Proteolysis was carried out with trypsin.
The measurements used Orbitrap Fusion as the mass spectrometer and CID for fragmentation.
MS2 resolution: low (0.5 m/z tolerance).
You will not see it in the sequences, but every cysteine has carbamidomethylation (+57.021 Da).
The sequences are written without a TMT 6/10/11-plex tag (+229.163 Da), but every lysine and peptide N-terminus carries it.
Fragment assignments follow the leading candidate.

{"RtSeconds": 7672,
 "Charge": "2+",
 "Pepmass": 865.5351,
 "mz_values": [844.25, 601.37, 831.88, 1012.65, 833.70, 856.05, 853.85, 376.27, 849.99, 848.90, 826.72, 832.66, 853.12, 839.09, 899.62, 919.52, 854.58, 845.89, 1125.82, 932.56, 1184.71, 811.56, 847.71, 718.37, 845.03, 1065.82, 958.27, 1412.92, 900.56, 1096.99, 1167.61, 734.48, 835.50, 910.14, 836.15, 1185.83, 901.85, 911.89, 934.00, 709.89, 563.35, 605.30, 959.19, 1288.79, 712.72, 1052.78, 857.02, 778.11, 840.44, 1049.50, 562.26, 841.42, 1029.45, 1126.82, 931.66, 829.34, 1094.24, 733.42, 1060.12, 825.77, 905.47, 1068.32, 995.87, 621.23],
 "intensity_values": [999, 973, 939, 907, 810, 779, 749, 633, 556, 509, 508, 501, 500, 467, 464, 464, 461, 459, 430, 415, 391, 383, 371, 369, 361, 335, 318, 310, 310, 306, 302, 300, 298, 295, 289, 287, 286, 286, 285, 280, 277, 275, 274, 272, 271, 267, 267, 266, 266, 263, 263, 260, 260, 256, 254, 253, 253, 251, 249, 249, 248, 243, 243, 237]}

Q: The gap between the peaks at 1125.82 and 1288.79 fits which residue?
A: The two peaks differ by 162.97; this matches tyrosine (Y), residue mass 163.06.

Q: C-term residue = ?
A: K = lysine.

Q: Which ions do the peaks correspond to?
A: 376.27 y1 +K, 601.37 y3 +PQ, 811.56 y5 +PL, 1012.65 y7 +NS, 1125.82 y8 +I, 563.35 y8++, 1288.79 y9 +Y, 605.30 b3 +VIY, 718.37 b4 +I, 919.52 b6 +NS, 1126.82 y8 isotope

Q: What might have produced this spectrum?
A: VIYINSPLPQK
Match confidence: 0.99

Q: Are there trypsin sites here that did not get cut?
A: The peptide contains none.